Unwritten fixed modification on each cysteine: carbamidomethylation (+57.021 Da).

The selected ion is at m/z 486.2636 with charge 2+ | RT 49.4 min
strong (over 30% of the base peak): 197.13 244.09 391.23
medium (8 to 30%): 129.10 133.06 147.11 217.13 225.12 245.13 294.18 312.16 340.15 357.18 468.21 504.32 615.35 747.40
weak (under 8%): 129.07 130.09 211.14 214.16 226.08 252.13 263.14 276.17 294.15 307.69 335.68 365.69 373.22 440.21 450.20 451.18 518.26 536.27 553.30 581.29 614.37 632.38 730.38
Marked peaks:
147.11,y1
294.18,y2
391.23,y3
504.32,y4
632.38,y5
747.40,y6
225.12,b2
340.15,b3
468.21,b4
581.29,b5
129.10,y1-H2O
130.09,y1-NH3
276.17,y2-H2O
373.22,y3-H2O
615.35,y5-NH3
730.38,y6-NH3
365.69,y6-NH3(2+)
450.20,b4-H2O
451.18,b4-NH3
197.13,a2
312.16,a3
440.21,a4
553.30,a5
211.14,internal-IP
217.13,internal-PF-CO
244.09,internal-DQ
245.13,internal-PF
357.18,internal-LDQ
Peptide: (pyro)-QLDQIPFK
Probability: 0.99
PTMs: cyclisation to pyroglutamate on the N-terminus
Theoretical neutral mass: 970.5124 Da
Bond coverage: 6 of 7
Protein's organism: Homo sapiens
Observed mass: 970.513 Da

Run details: The sample under study is from Homo sapiens. The fragments were produced by HCD.